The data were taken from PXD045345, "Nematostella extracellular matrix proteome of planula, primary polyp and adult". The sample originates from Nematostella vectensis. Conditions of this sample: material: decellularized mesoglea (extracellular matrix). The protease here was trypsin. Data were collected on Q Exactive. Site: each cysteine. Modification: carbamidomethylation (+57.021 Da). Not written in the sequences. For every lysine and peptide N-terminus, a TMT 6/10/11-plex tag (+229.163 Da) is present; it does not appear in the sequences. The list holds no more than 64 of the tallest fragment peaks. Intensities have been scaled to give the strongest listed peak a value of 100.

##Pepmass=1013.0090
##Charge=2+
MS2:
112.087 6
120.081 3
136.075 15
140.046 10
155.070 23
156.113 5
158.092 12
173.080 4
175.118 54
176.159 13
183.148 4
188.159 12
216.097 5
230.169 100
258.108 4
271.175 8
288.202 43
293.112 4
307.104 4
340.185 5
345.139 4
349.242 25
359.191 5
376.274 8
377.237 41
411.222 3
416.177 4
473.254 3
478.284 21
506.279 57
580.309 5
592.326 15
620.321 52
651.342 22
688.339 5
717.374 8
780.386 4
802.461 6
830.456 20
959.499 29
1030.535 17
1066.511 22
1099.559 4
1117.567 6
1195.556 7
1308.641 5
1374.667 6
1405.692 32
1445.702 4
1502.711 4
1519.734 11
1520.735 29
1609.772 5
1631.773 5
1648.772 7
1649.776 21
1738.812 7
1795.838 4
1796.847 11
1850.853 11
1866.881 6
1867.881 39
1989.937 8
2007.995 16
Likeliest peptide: FENPLEASQEAYELR [0.99]
Calculated monoisotopic mass: 2024.0054 Da; Matched intensity: 73%; Bonds covered: 13 of 14; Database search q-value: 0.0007; Neutral mass: 2024.003 Da; Order taken from the database: Y12-E13
Assignments: imm(R-NH3) at 112.087 | imm(F) at 120.081 | imm(Y) at 136.075 | y1-NH3 at 158.092 | y1 at 175.118 | internal-SQ at 216.097 | tag ion at 230.169 | internal-QE at 258.108 | y2-NH3 at 271.175 | y2 at 288.202 | internal-YE at 293.112 | internal-PLE at 340.185 | internal-SQE at 345.139 | a1 at 349.242 | b1 at 377.237 | internal-PLEA at 411.222 | internal-EASQ at 416.177 | a2 at 478.284 | b2 at 506.279 | y4 at 580.309 | a3 at 592.326 | b3 at 620.321 | y5 at 651.342 | b4 at 717.374 | y6 at 780.386 | a5 at 802.461 | b5 at 830.456 | b6 at 959.499 | b7 at 1030.535 | y9 at 1066.511 | b8-H2O at 1099.559 | b8 at 1117.567 | y10 at 1195.556 | y11 at 1308.641 | b10 at 1374.667 | y12 at 1405.692 | b11 at 1445.702 | y13-NH3 at 1502.711 | y13 at 1519.734 | y14 at 1648.772